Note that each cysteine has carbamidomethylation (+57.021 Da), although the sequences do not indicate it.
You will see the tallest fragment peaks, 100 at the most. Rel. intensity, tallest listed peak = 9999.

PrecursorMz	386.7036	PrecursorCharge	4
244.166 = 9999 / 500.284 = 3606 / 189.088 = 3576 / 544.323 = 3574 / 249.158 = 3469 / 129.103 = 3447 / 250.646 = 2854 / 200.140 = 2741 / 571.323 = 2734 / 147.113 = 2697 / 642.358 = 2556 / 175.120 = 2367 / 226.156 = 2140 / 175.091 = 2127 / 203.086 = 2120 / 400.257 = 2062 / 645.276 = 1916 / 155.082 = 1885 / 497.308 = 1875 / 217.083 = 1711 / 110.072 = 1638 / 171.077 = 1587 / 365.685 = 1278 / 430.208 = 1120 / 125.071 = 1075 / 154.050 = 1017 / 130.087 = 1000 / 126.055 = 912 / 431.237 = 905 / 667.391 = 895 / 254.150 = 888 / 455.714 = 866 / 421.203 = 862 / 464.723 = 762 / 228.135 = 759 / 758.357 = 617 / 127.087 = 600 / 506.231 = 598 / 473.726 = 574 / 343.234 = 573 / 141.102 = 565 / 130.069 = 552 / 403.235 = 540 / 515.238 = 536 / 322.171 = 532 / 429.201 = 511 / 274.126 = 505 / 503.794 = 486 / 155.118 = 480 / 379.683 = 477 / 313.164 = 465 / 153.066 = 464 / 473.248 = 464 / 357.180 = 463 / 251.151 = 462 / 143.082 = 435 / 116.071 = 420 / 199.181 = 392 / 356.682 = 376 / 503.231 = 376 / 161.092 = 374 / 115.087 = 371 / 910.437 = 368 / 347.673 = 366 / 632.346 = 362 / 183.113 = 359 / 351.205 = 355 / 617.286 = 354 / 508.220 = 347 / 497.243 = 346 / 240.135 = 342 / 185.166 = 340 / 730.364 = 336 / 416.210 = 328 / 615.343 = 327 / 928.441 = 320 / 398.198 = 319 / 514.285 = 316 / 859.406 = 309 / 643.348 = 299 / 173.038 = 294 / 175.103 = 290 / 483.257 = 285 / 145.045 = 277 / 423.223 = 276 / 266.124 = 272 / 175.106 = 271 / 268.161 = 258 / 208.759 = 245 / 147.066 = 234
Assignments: y1 = 147.113 | y2 = 244.166 | y3 = 343.234 | y4 = 400.257 | y5 = 497.308 | y5^2 = 249.158 | b2 = 217.083 | b5 = 508.220 | b6 = 645.276 | b7 = 758.357 | b7^2 = 379.683 | b8 = 859.406 | b8^2 = 430.208 | b9^2 = 473.726 | y1-H2O = 129.103 | y1-NH3 = 130.087 | y2-H2O = 226.156 | b8-H2O^2 = 421.203 | b9-H2O = 928.441 | b9-H2O^2 = 464.723 | b10-H2O^2 = 515.238 | a2 = 189.088 | a7 = 730.364 | PGV internal = 254.150 | PGVP internal = 351.205 | GPHH internal = 429.201 | imm(H) = 110.072
Sequence: SEGPHHITSTPGVPK
Probability correct: 99%
Other candidates: -
Modifications: none
Molecular formula: C67H106N20O22
Precursor mass error: +4.0 ppm
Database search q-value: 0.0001
Protein match: Signal-induced proliferation-associated 1-like protein 1 (Sipa1l1, Q8C0T5)
Neutral mass: 1542.785 Da
Order taken from the database: S1-E2, G3-H5

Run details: Material from Mus musculus was analysed. Experimental condition: material: embryonic stem cells; genotype: Usp7 knockout; treatment: anti-USP7 immunoprecipitation; extract: USP7 immunoprecipitate. Proteolysis: trypsin. The data come from Q Exactive Plus.